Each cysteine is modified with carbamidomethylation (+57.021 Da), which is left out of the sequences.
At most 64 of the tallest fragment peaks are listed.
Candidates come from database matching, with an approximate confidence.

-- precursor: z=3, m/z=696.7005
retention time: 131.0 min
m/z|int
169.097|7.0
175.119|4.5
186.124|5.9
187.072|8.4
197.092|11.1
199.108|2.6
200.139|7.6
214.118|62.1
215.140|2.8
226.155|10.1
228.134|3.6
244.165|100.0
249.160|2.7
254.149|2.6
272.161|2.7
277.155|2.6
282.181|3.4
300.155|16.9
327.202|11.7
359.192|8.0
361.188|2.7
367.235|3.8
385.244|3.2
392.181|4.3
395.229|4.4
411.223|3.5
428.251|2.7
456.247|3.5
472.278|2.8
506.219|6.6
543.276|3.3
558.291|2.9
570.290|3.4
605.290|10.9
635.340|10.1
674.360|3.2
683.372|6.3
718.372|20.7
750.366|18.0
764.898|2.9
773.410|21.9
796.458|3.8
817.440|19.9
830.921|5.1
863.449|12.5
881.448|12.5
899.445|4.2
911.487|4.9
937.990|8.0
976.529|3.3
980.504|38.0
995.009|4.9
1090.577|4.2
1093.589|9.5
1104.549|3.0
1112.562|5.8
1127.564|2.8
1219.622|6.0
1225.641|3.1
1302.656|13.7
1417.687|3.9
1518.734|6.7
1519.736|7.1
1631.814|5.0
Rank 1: VNITDPTKENLLDYIDPK
Confidence: 0.99
Modifications: none | Formula: C93H150N22O32 | Theoretical neutral mass: 2087.0787 Da | Bonds covered: 15 of 17 | Species: Aquifex aeolicus | Observed mass: 2087.080 Da | Residues the ladder does not order: P6-T7, P17-K18
Peak assignments: 244.165 -> y2 +PK, 359.192 -> y3 +D, 472.278 -> y4 +I, 635.340 -> y5 +Y, 750.366 -> y6 +D, 863.449 -> y7 +L, 976.529 -> y8 +L, 1090.577 -> y9 +N, 1219.622 -> y10 +E, 674.360 -> y11²⁺ +K, 773.410 -> y13²⁺ +PT, 830.921 -> y14²⁺ +D, 881.448 -> y15²⁺ +T, 937.990 -> y16²⁺ +I, 995.009 -> y17²⁺ +N, 214.118 -> b2 +VN, 327.202 -> b3 +I, 428.251 -> b4 +T, 543.276 -> b5 +D, 1112.562 -> b10, 1225.641 -> b11 +L, 226.155 -> y2-H2O, 764.898 -> y13-NH3²⁺, 197.092 -> b2-NH3, 411.223 -> b4-NH3, 980.504 -> b9-H2O, 718.372 -> b13-H2O²⁺, 186.124 -> a2, 199.108 -> int. PT, 200.139 -> int. NI-CO, 215.140 -> int. IT, 228.134 -> int. NI, 249.160 -> int. YI-CO, 277.155 -> int. YI, 392.181 -> int. LDY, 456.247 -> int. PTKE, 570.290 -> int. PTKEN, 683.372 -> int. PTKENL
Another precursor seems to contribute: EGLIYVIVSEDR (2+), giving 175.119 -> y1, 187.072 -> b2, 300.155 -> b3, 506.219 -> y4, 605.290 -> y5, 817.440 -> y7, 1093.589 -> y9

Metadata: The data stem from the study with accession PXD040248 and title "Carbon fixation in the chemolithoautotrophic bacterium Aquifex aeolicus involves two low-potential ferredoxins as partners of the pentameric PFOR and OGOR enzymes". This one is from Aquifex aeolicus. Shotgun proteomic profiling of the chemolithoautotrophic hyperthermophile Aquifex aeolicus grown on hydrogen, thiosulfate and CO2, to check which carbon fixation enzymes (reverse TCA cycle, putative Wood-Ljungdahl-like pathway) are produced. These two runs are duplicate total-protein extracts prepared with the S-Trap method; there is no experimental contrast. Sample conditions: strain: VF5; material: cells; medium: SME mineral medium with thiosulfate under H2/CO2; time: late exponential phase; extract: total protein extract (5% SDS), S-Trap digestion. Proteins were subjected to digestion with trypsin. Note that the data were acquired on Q Exactive with HCD fragmentation.